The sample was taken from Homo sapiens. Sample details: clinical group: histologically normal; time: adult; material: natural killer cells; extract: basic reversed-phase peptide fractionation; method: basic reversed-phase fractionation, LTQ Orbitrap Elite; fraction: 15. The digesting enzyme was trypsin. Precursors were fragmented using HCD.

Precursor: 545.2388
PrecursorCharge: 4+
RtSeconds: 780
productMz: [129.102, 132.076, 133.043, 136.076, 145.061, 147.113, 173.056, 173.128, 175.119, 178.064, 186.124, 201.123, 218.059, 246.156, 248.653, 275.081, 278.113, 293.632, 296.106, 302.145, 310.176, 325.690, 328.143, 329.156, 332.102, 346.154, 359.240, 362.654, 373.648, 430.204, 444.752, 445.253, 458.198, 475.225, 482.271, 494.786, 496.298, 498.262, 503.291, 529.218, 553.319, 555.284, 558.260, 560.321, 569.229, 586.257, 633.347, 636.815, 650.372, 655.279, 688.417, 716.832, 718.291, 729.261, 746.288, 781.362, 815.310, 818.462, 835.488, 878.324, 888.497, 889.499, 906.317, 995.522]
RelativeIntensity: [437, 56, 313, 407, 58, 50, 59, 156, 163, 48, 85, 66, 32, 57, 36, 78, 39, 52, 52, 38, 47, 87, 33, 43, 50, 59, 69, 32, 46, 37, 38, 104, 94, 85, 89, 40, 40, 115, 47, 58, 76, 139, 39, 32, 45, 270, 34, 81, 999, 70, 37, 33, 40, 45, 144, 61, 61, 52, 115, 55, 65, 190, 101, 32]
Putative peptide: (carb)-EREQC(cam)C(cam)YNC(cam)GKPGHLAR
Confidence in the match: 99%
Close rivals: none
Mods: carbamylation on the N-terminus, carbamidomethylation on C5, carbamidomethylation on C6 and carbamidomethylation on C9
Formula: C86H136N32O29S3
Precursor error: -2.4 ppm
Matched intensity: 68%
Protein: CCHC-type zinc finger nucleic acid binding protein (CNBP, P62633)
Observed mass: 2176.926 Da
Order taken from the database: G10-K11
Ions assigned: 650.372 y6, 136.076 immonium Y, 133.043 immonium C(cam), 586.257 b4, 175.119 y1, 746.288 b5, 555.284 y10^2, 835.488 y8, 498.262 y9^2, 906.317 b6, 458.198 b3, 325.690 y6^2, 186.124 GK internal, 636.815 y11^2, 275.081 NC(cam) internal, 553.319 y5, 359.240 y3, 346.154 C(cam)GK internal, 173.056 b1, 145.061 a1, 246.156 y2, 878.324 a6, 293.632 b4^2, 818.462 y8-NH3, 332.102 NC(cam)G internal, 373.648 b5^2, 569.229 b4-NH3, 729.261 b5-NH3, 329.156 b2, 496.298 y4, 718.291 a5, 278.113 YN internal, 558.260 a4, 430.204 a3, 248.653 y4^2, 633.347 y6-NH3, 716.832 y12^2, 995.522 y9, 218.059 C(cam)G internal